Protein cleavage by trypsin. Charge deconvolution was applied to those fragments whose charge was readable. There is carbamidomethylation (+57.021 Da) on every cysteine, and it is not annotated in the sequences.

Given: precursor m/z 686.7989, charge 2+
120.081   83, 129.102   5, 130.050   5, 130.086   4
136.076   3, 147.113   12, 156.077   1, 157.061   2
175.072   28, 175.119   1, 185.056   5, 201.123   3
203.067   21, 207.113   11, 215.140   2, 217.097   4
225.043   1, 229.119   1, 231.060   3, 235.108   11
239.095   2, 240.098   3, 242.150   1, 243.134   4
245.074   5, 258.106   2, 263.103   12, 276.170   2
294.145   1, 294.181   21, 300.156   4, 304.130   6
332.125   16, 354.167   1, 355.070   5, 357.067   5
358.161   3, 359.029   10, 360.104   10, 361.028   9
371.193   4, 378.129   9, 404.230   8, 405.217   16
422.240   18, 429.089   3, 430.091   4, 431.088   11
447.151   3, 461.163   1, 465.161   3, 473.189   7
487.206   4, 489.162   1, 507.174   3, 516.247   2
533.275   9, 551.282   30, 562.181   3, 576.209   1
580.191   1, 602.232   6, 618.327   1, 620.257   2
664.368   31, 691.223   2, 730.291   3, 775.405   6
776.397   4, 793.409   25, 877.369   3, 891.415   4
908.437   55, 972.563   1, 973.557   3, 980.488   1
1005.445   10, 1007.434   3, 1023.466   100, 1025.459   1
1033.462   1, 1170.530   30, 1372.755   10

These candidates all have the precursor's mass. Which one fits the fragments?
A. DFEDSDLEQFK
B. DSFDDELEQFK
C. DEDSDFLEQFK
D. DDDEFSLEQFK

Choose B, DSFDDELEQFK. The counts of b and y ions that match are 7 for A, 12 for B, 7 for C and 6 for D.

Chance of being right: 99%
Peak labels:
mz,ion
1023.466,y8
120.081,immonium F
908.437,y7
664.368,y5
551.282,y4
1170.530,y9
175.072,a2
793.409,y6
203.067,b2
294.181,y2
422.240,y3
332.125,b3-H2O
405.217,y3-NH3
263.103,int. FD
147.113,y1
235.108,int. SF
207.113,int. SF-CO
1005.445,y8-H2O
360.104,int. DDE
533.275,y4-H2O
378.129,int. FDD
404.230,y3-H2O
473.189,int. DDEL
775.405,y6-H2O
129.102,y1-H2O
185.056,b2-H2O
243.134,int. EL
371.193,int. LEQ
217.097,int. SF-H2O
130.086,y1-NH3
487.206,int. DELE
891.415,y7-NH3
358.161,int. DEL
447.151,b4-H2O
465.161,b4
507.174,int. FDDE
562.181,b5-H2O
231.060,int. DD
215.140,int. EL-CO
276.170,y2-H2O
691.223,b6-H2O
580.191,b5